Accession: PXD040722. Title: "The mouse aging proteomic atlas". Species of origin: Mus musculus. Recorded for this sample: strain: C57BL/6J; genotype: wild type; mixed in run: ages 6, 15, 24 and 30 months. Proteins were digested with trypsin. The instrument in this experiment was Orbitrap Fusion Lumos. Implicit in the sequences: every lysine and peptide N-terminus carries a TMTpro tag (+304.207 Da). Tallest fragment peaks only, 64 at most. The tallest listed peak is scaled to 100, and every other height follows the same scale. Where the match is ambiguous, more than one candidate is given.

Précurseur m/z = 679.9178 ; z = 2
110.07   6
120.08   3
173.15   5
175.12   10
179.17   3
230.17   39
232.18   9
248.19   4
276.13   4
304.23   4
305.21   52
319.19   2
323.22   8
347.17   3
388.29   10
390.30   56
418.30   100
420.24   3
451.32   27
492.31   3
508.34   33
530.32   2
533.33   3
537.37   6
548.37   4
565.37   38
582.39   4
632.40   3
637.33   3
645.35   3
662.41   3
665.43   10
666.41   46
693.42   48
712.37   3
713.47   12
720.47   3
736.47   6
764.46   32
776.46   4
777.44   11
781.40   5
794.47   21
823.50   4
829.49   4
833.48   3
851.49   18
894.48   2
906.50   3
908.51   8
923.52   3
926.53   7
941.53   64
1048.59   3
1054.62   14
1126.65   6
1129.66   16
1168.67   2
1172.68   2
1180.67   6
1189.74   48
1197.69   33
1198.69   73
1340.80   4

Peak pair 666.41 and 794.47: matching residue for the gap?
Here the gap is 128.06, a match for glutamine (Q) with its residue mass of 128.06.

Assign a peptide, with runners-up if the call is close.
- IFQASGK [0.99]

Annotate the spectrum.
418.30 b1, 941.53 y6, 390.30 a1, 305.21 cleaved tag, 693.42 b3, 666.41 y4, 565.37 b2, 508.34 y2, 764.46 b4, 451.32 y1, 794.47 y5, 851.49 b5, 777.44 y5-NH3, 665.43 a3, 908.51 b6, 537.37 a2, 736.47 a4, 776.46 y5-H2O, 823.50 a5, 276.13 internal FQ, 923.52 y6-H2O, 347.17 internal FQA, 833.48 b5-H2O, 120.08 imm. F

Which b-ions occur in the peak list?
b1, b2, b3, b4, b5 and b6.

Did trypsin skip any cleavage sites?
None were missed.